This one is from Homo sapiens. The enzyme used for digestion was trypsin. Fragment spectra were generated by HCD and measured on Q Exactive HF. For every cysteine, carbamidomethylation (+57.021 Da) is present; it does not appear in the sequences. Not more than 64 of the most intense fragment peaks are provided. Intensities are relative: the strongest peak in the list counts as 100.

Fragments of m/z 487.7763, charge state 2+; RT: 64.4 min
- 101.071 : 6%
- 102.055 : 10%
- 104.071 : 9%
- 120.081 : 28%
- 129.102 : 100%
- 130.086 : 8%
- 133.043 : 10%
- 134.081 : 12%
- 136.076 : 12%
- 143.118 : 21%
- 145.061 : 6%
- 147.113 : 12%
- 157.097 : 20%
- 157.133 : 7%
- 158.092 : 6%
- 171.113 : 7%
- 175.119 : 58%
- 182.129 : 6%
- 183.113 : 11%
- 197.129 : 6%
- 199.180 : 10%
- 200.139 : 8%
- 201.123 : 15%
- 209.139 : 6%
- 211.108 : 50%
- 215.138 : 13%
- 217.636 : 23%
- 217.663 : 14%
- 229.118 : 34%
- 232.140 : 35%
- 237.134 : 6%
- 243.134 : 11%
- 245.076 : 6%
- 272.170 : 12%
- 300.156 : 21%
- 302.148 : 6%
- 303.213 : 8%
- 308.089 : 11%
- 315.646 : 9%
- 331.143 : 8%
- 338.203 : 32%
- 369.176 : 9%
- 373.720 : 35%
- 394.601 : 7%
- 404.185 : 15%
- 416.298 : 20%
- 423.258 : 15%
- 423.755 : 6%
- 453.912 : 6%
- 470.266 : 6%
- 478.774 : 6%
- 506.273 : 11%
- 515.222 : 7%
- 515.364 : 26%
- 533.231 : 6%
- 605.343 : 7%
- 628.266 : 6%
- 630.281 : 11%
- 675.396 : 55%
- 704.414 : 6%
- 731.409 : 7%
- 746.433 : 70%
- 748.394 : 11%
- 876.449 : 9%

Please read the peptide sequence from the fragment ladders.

A precursor at m/z 487.7763 with charge 2+ means a neutral mass of 973.538 Da.

For the y series, read from the C-terminus and start from water plus a proton (19.018):
y1 175.119: +156.101 = R
y2 303.213: +128.094 = K
y3 416.298: +113.085 = L/I
y4 515.364: +99.066 = V
y5 675.396: +160.032 = C(+57.02)
y6 746.433: +71.037 = A
The gap from the last y ion to the whole peptide (MH+) is 228.11, which corresponds to a gap that may be D + L/I, or E + V, or M + P (this step gives no order)

b ions read from the N-terminal end; the starting point is a proton (1.007):
b2 229.118: +228.111 = a gap that may be D + L/I, or E + V, or M + P (this step gives no order)
b3 300.156: +71.038 = A

Combined: (228.111 Da)ACVLKR. These steps give only the mass of each gap. L = Leu or Ile.

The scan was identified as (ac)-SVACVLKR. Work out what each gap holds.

(ac)-SV accounts for the 228.111 gap (calc. 228.111).
The whole peptide comes to 973.538 Da, against 973.538 measured.

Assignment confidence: 99%
Peak annotations: 102.06 is a1 | 133.04 is immonium C(cam) | 143.12 is int(VA-CO) | 158.09 is y1-NH3 | 171.11 is int(VA) | 175.12 is y1 | 201.12 is a2 | 211.11 is b2-H2O | 229.12 is b2 | 300.16 is b3 | 303.21 is y2 | 331.14 is int(VAC) | 338.20 is y5^2 | 373.72 is y6^2 | 416.30 is y3 | 423.26 is y7^2 | 478.77 is prec-H2O^2 | 515.36 is y4 | 675.40 is y5 | 746.43 is y6